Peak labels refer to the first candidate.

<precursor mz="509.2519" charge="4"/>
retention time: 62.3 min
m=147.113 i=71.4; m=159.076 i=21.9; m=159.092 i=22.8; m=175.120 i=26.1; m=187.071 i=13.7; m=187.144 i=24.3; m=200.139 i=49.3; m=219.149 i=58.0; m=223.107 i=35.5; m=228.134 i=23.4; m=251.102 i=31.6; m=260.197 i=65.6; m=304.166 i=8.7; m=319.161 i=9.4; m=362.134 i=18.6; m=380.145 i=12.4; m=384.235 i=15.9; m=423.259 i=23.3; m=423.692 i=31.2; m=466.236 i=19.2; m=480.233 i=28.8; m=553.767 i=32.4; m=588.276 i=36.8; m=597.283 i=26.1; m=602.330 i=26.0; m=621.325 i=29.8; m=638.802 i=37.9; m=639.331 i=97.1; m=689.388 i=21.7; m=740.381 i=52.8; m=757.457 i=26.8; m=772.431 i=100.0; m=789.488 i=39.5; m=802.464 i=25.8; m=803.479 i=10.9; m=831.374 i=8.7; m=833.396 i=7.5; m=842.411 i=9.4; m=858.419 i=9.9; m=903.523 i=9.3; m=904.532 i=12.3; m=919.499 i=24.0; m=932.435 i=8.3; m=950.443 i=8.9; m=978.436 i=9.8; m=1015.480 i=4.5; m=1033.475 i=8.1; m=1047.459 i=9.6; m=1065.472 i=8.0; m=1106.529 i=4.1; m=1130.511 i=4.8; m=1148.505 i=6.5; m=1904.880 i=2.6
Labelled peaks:
* 147.11 = y1
* 159.08 = internal DA-CO
* 187.07 = internal DA
* 223.11 = internal SY-CO
* 251.10 = internal SY
* 260.20 = y2
* 362.13 = internal ESY-H2O
* 380.15 = internal ESY
* 423.26 = y3
* 423.69 = b7^2
* 480.23 = b8^2
* 553.77 = b9^2
* 588.28 = b10-H2O^2
* 597.28 = b10^2
* 621.33 = y5-H2O
* 638.80 = b11-H2O^2
* 639.33 = y5
* 740.38 = y6
* 1106.53 = b9
Best hit: KDAEMDRIFSTTESYLK
Confidence: very high
Molecular formula: C88H140N22O31S
Theoretical neutral mass: 2032.9776 Da
Mass error: +0.5 ppm
Explained intensity: 50%
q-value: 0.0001
Organism: Mus musculus
Stretches of unproven order: K1-R7, E13-S14

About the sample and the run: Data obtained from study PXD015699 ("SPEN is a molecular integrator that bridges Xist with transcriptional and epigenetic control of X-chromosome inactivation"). Sample origin: Mus musculus. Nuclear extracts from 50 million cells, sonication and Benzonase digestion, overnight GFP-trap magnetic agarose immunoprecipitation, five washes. Sample details: material: nuclear extract; extract: GFP-trap immunoprecipitate. The protease here was trypsin. Instrument and fragmentation method: Q Exactive HF-X, HCD.